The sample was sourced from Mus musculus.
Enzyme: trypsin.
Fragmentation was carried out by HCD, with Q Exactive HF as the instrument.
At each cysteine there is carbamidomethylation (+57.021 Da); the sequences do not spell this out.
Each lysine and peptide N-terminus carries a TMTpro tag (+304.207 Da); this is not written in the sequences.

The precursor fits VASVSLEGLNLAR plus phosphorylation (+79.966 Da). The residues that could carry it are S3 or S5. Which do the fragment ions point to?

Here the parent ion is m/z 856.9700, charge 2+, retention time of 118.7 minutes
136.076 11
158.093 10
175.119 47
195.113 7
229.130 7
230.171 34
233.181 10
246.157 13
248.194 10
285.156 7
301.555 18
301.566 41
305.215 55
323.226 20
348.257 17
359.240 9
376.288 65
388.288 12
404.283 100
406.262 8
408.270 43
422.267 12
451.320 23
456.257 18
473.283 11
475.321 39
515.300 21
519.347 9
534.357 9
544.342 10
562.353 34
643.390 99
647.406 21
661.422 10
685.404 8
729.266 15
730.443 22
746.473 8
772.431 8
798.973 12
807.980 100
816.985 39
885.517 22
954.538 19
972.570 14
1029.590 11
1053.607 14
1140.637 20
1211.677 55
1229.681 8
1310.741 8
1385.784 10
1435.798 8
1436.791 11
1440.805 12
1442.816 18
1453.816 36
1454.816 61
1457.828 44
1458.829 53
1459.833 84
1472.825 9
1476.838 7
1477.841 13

S5 is the modified position, so the peptide reads VASVS(ph)LEGLNLAR. The modification must be on S5, not on S3, to fit b3 at 562.353 and b4 at 661.422.

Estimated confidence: very strong
Fragment assignments: 158.09 = y1-NH3 | 175.12 = y1 | 229.13 = y2-NH3 | 246.16 = y2 | 285.16 = int(GLN) | 305.22 = cleaved tag | 359.24 = y3 | 376.29 = a1 | 404.28 = b1 | 456.26 = y4-NH3 | 473.28 = y4 | 475.32 = b2 | 534.36 = a3 | 544.34 = b3-H2O | 562.35 = b3 | 643.39 = y6 | 661.42 = b4 | 730.44 = b5-H3PO4 | 772.43 = y7 | 807.98 = prec-H3PO4++ | 885.52 = y8 | 954.54 = y9-H3PO4 | 972.57 = b7-H3PO4 | 1029.59 = b8-H3PO4 | 1053.61 = y10-H3PO4 | 1140.64 = y11-H3PO4 | 1211.68 = y12-H3PO4